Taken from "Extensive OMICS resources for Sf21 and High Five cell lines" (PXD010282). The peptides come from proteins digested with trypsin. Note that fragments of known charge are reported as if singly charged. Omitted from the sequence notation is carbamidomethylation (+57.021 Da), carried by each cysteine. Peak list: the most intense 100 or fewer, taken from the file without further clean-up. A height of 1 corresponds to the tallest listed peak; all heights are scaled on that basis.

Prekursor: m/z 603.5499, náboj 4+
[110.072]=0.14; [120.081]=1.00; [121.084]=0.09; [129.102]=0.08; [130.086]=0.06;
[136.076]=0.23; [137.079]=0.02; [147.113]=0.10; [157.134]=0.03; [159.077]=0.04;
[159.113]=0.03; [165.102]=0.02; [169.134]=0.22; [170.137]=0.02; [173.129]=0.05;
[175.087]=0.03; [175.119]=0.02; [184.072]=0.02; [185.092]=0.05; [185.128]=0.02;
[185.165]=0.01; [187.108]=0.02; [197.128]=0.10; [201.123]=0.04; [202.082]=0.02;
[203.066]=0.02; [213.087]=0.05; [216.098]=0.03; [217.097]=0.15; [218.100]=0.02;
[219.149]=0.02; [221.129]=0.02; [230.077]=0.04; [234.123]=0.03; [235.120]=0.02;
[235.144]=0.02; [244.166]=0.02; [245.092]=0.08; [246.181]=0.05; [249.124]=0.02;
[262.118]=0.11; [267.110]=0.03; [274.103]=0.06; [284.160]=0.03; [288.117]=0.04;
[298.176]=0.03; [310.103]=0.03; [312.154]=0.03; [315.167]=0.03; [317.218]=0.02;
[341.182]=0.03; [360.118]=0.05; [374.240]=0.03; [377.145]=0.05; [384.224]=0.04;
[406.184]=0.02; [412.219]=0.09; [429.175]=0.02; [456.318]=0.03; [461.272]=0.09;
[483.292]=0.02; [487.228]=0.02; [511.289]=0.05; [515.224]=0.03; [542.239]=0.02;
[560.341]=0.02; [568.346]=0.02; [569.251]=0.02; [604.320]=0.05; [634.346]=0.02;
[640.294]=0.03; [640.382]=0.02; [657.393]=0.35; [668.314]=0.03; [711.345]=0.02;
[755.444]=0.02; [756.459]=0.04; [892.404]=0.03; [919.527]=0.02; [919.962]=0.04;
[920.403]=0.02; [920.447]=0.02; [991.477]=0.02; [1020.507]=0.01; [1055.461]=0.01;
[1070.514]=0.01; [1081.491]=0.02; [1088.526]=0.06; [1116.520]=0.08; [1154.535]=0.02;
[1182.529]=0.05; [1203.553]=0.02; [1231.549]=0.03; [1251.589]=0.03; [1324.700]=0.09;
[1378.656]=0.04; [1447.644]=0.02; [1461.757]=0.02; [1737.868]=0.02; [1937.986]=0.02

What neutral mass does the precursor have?
2410.170 Da, found by subtracting 1.00728 from the m/z and multiplying the difference by 4.

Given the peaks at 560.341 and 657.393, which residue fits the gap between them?
The difference is 97.052, which corresponds to proline (P), residue mass 97.053.

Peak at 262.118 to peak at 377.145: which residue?
The spacing of 115.027 matches aspartate (D), whose residue mass is 115.027.

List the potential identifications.
1. FNDPVTFEHPNGHYVPVSGAVK, 0.99

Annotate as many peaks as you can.
120.08 imm. F | 657.39 y7 | 136.08 imm. Y | 169.13 int(PV-CO) | 110.07 imm. H | 262.12 b2 | 197.13 int(PV) | 147.11 y1 | 1324.70 y13 | 461.27 y5 | 121.08 imm. F 13C | 412.22 int(PVSGA) | 129.10 y1-H2O | 245.09 b2-NH3 | 130.09 y1-NH3 | 213.09 int(DP) | 377.15 b3 | 173.13 int(VT-CO) | 185.09 int(DP-CO) | 246.18 y2 | 511.29 int(PVSGAV) | 360.12 b3-NH3 | 201.12 int(VT) | 756.46 y8 | 919.96 y17 2+ | 230.08 int(ND) | 341.18 int(PVSG) | 159.11 y3 2+ | 312.15 int(DPV) | 234.12 a2 | 374.24 y4 | 298.18 int(PVT) | 216.10 int(SGA) | 668.31 int(PNGHYV) | 284.16 int(PVS) | 515.22 int(TFEH) | 267.11 int(EH) | 315.17 int(VSGA) | 1737.87 y16 | 202.08 int(ND-CO) | 560.34 y6 | 711.35 int(PVTFEH) | 1461.76 y14 | 170.14 int(PV-CO) 13C | 406.18 int(HPNG) | 137.08 imm. Y 13C | 919.53 y9 | 221.13 int(TF-CO) | 1937.99 y18 | 317.22 y3 | 235.12 int(HP) | 187.11 int(VS) | 249.12 int(TF)